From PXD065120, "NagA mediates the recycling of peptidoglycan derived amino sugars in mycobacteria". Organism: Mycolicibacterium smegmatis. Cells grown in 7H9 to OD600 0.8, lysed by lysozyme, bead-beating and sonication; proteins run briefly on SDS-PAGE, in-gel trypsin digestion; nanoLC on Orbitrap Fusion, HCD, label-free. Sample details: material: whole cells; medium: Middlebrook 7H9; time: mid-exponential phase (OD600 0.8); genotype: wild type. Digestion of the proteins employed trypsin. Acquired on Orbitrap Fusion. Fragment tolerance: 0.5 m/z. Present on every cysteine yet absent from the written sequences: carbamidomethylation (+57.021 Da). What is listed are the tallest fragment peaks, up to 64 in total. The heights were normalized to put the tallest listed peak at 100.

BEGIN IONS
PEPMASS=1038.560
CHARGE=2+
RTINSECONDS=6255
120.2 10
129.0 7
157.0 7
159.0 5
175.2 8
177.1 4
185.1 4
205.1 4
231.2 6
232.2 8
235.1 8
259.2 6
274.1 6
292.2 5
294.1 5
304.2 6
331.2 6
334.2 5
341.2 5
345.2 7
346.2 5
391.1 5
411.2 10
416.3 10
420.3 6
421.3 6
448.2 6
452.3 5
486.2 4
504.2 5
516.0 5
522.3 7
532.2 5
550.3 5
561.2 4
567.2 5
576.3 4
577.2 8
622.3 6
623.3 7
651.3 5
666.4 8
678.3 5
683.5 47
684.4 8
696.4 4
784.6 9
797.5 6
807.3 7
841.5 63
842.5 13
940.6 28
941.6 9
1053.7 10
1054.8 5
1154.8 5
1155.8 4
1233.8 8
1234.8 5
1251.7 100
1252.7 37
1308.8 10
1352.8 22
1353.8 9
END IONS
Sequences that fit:
  GVFSGFETPTLVGTPGLALGR (0.99)
Modifications: none
Elemental formula: C95H150N24O28
Theoretical neutral mass: 2075.1051 Da
Matched intensity: 73%
Bond coverage: 15 of 20
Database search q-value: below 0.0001
Measured neutral mass: 2075.105 Da
Residues the ladder does not order: G1-F3, F6-E7, P15-L17
Annotation:
- immonium F, 120.2
- a2, 129.0
- y1, 175.2
- y2, 232.2
- b3, 304.2
- y3, 345.2
- b4, 391.1
- y4, 416.3
- a5, 420.3
- b5, 448.2
- a6, 567.2
- b6-H2O, 577.2
- y7-NH3, 666.4
- y7, 683.5
- y7 M+1, 684.4
- a7, 696.4
- y8, 784.6
- a8, 797.5
- b8-H2O, 807.3
- y9, 841.5
- y9 M+1, 842.5
- y10, 940.6
- y10 M+1, 941.6
- y11, 1053.7
- y11 M+1, 1054.8
- y12, 1154.8
- y12 M+1, 1155.8
- y13-H2O, 1233.8
- y13, 1251.7
- y13 M+1, 1252.7
- y14, 1352.8
- y14 M+1, 1353.8